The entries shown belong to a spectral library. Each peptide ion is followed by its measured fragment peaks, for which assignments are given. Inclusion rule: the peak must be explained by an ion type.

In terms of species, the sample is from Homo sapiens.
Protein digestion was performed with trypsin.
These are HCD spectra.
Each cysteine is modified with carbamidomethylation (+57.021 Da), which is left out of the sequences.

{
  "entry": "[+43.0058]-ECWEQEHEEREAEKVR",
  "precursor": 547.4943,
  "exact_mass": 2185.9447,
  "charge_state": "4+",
  "peaks": [[133.043, 31, "imm(C(cam))"], [145.060, 35, "a1"], [159.091, 75, "imm(W)"], [173.055, 46, "b1"], [175.118, 34, "y1"], [240.097, 10, "int EQ-H2O"], [258.108, 7, "int EQ"], [288.134, 7, "int WE-CO"], [316.129, 9, "int WE"], [319.121, 50, "int CW-CO"], [333.085, 12, "b2"], [347.116, 15, "int CW"], [402.281, 15, "y3"], [428.220, 17, "y10+++"], [444.254, 10, "y7++"], [476.158, 7, "int CWE"], [508.776, 34, "y8++"], [513.920, 7, "y12+++"], [556.934, 23, "y13+++"], [573.297, 37, "y9++"], [602.362, 7, "y5"], [618.960, 28, "y14+++"], [633.315, 9, "y10-NH3++"], [641.826, 67, "y10++"], [672.304, 11, "y15+++"], [697.344, 7, "y11-H2O++"], [697.843, 10, "y11-H2O++ 13C"], [706.347, 51, "y11++"], [731.401, 7, "y6"], [761.371, 6, "y12-H2O++"], [761.865, 32, "y12-NH3++"], [770.376, 73, "y12++"], [825.894, 20, "y13-H2O++"], [826.391, 22, "y13-NH3++"], [834.898, 100, "y13++"], [927.937, 12, "y14++"]]
}
Probability correct: 99%

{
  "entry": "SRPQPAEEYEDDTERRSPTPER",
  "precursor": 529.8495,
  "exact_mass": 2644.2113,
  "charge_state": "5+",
  "peaks": [[136.075, 31, "imm(Y)"], [141.101, 6, "int PA-CO"], [169.097, 5, "int PA"], [175.118, 27, "y1"], [201.086, 6, "int AE"], [226.117, 8, "int PQ"], [227.112, 11, "b2-NH3"], [231.096, 6, "int TE"], [235.129, 9, "b4++"], [241.081, 5, "int EE-H2O"], [244.139, 11, "b2"], [259.091, 8, "int EE"], [283.655, 23, "b5++"], [298.138, 5, "int PAE"], [319.173, 11, "b6++"], [333.519, 5, "y8+++"], [341.191, 6, "b3"], [410.215, 17, "y10+++"], [441.254, 14, "a4"], [448.558, 23, "y11+++"], [469.249, 100, "b4"], [486.899, 10, "y12+++"], [499.775, 9, "y8++"], [584.268, 24, "y14+++"], [599.310, 7, "y5"], [627.281, 29, "y15+++"], [627.616, 38, "y15+++ 13C"], [637.337, 10, "b6"], [670.296, 64, "y16+++"], [670.630, 90, "y16+++ 13C"], [672.332, 5, "y11++"], [693.974, 15, "y17+++"], [694.309, 28, "y17+++ 13C"], [721.330, 9, "y12-NH3++"], [726.327, 9, "y18+++"], [785.855, 9, "y13-NH3++"], [867.386, 8, "y14-NH3++"]]
}
Probability correct: 99%